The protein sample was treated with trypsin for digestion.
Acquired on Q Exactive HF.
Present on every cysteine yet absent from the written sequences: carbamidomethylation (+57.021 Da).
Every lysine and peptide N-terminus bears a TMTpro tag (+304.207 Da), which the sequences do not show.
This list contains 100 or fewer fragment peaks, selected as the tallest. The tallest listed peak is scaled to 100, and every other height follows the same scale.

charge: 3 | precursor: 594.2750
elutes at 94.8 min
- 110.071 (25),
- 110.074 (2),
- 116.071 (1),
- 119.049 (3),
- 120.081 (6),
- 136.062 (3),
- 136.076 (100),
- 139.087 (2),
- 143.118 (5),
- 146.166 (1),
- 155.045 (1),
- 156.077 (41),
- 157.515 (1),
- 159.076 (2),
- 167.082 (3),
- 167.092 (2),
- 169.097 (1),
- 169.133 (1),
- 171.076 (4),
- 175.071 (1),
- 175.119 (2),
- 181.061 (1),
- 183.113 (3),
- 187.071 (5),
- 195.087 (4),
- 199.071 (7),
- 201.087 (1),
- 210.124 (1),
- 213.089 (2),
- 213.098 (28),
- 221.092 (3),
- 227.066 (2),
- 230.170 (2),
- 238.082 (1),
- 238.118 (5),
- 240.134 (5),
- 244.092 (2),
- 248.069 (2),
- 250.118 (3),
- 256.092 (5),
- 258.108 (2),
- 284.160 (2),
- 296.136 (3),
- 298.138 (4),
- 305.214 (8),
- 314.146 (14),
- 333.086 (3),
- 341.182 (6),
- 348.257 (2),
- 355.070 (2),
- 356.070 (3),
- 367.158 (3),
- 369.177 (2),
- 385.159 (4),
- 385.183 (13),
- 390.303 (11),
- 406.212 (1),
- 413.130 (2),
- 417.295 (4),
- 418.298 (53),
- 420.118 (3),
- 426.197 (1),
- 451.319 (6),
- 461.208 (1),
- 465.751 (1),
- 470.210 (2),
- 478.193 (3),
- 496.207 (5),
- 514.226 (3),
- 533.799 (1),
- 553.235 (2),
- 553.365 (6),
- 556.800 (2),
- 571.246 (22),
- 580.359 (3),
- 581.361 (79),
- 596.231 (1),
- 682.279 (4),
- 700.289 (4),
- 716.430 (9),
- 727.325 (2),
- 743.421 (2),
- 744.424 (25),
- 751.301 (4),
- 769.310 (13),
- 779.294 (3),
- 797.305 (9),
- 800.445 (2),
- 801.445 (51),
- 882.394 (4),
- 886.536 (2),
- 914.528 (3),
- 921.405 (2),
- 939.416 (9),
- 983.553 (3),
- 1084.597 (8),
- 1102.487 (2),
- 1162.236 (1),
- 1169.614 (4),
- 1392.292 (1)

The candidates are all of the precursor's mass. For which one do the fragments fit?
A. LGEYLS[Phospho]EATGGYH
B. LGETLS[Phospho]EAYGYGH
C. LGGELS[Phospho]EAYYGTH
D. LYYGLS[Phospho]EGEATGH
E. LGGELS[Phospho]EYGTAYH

Chosen: D (LYYGLS[Phospho]EGEATGH).

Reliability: near certain
Peaks accounted for: {"136.076": "immonium Y", "581.361": "b2", "418.298": "b1", "801.445": "b4", "156.077": "y1", "213.098": "y2", "110.071": "immonium H", "744.424": "b3", "571.246": "y6", "314.146": "y3", "769.310": "y8-H3PO4", "385.183": "y4", "390.303": "a1", "939.416": "y10-H3PO4", "716.430": "a3", "305.214": "intact tag", "553.365": "a2", "187.071": "int(EG)", "882.394": "y9-H3PO4", "195.087": "y2-H2O", "1169.614": "b8-H3PO4", "682.279": "y7-H2O", "700.289": "y7", "385.159": "y8-H3PO4^2", "514.226": "y5", "914.528": "b5", "983.553": "b6-H3PO4", "296.136": "y3-H2O", "221.092": "int(YG)", "258.108": "int(GEA)", "553.235": "y6-H2O", "159.076": "int(TG)", "886.536": "a5", "470.210": "y10-H3PO4^2", "1102.487": "y11-H3PO4", "201.087": "int(EA)"}